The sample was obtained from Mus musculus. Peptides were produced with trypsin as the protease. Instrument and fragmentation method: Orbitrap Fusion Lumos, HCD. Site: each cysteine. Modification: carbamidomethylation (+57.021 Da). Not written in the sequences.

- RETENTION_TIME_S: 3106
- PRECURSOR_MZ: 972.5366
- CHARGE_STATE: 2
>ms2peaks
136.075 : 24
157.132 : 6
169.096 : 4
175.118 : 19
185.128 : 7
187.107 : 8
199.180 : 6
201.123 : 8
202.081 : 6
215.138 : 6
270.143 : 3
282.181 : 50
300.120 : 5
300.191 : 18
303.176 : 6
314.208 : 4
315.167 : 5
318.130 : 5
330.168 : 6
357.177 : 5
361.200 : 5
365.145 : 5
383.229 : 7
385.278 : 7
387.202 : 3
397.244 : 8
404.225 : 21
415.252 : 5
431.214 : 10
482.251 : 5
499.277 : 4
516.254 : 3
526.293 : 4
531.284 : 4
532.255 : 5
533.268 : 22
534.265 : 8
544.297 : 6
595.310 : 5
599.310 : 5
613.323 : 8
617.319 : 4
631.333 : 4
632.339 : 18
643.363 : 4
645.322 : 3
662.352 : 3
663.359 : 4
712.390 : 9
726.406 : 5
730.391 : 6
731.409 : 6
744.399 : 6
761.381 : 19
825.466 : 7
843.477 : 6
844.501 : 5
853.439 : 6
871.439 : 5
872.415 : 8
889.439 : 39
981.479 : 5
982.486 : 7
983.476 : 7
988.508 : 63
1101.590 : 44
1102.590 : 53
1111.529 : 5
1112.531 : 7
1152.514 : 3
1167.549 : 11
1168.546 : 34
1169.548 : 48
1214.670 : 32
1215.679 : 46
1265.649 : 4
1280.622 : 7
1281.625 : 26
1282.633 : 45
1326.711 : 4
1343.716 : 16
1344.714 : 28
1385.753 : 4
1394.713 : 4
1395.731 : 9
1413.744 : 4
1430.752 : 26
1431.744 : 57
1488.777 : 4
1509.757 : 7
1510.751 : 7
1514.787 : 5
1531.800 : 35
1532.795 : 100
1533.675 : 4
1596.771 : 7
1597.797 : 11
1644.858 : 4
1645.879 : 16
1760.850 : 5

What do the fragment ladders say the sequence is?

With m/z 972.5366 and charge 2+, the precursor has a neutral mass of 1943.059 Da.

y ladder, read from the C-terminal end, beginning with water plus a proton (19.018):
y1 175.118: +156.100 = R
y2 303.176: +128.058 = Q
y3 404.225: +101.049 = T
y4 533.268: +129.043 = E
y5 632.339: +99.071 = V
y6 761.381: +129.042 = E
y7 889.439: +128.058 = Q
y8 988.508: +99.069 = V
y9 1101.590: +113.082 = L/I
y10 1214.670: +113.080 = L/I
y11 1343.716: +129.046 = E
y12 1430.752: +87.036 = S
y13 1531.800: +101.048 = T
From the last y ion up to MH+: 412.27 = a stretch of undetermined residues

b-ion ladder, read starting at the N-terminus, from a single proton (1.007):
b2 187.107: +186.100 = a mass that would fit S + V
b3 300.191: +113.084 = L/I
b? 730.391: +430.200 = a stretch of undetermined residues
b? 843.477: +113.086 = L/I

Across the two ladders, b 300.191 to the complement of y 1531.800: 113.08 = L/I

Partial sequence: [186.100]LLTSELLVQEVETQR. I and L are not distinguished.

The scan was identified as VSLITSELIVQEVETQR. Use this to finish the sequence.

- VS: calculated 186.100, observed 186.100
Calculated mass 1943.058 Da; observed 1943.059 Da.

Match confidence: near certain, 99%
Fragment annotation: 169.096 (b2-H2O), 175.118 (y1), 187.107 (b2), 282.181 (b3-H2O), 300.120 (int(TSE-H2O)), 300.191 (b3), 303.176 (y2), 314.208 (int(SLI)), 318.130 (int(TSE)), 330.168 (int(SEL)), 357.177 (int(VQE)), 387.202 (y3-NH3), 404.225 (y3), 415.252 (int(SLIT)), 431.214 (int(ITSE)), 533.268 (y4), 632.339 (y5), 663.359 (y11-H2O++), 712.390 (b7-H2O), 730.391 (b7), 761.381 (y6), 825.466 (b8-H2O), 843.477 (b8), 871.439 (y7-H2O), 872.415 (y7-NH3), 889.439 (y7), 988.508 (y8), 1101.590 (y9), 1102.590 (y9 isotope), 1214.670 (y10), 1215.679 (y10 isotope), 1326.711 (y11-NH3), 1343.716 (y11), 1413.744 (y12-NH3), 1430.752 (y12), 1514.787 (y13-NH3), 1531.800 (y13), 1644.858 (y14)
Probably mixed in: ALYSNILGEENTYLWR [z=2] - 185.128 (b2), 361.200 (y2), 662.352 (b6), 981.479 (y7), 1167.549 (y9), 1280.622 (y10)